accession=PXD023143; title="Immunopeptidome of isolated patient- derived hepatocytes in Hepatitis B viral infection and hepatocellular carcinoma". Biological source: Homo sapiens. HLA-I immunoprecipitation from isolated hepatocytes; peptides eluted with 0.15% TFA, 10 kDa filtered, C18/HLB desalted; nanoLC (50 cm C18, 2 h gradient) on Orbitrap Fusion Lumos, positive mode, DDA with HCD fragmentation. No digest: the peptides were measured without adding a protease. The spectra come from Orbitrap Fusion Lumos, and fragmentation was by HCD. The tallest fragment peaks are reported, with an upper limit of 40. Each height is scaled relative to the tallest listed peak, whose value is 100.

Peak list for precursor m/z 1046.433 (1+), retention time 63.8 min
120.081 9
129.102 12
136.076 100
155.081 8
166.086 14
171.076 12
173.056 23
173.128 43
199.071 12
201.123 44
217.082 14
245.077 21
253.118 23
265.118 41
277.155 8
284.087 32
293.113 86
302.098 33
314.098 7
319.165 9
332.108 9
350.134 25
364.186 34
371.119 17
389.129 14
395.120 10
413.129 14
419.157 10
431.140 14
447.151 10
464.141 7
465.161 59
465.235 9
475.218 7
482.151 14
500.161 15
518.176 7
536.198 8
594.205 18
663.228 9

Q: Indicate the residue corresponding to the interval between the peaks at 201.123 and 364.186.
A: Gap 163.063: tyrosine (Y), residue mass 163.063.

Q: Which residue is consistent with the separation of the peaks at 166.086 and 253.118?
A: The spacing comes out at 87.032. That corresponds to serine (S), residue mass 87.032.

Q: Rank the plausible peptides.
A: SIYEGDESF (0.98)

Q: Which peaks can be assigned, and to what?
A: [(120.081, "immonium F"), (136.076, "immonium Y"), (166.086, "y1"), (173.128, "a2"), (201.123, "b2"), (253.118, "y2"), (284.087, "internal EGD-H2O"), (302.098, "internal EGD"), (314.098, "internal DES-H2O"), (332.108, "internal DES"), (350.134, "internal YEG"), (364.186, "b3"), (389.129, "internal GDES"), (431.140, "internal EGDE"), (465.161, "internal YEGD"), (475.218, "b4-H2O"), (536.198, "y5-H2O")]

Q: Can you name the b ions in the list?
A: b2 and b3.

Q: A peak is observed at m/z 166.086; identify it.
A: The ion y1 accounts for m/z 166.086: the last residue (F), charge 1+.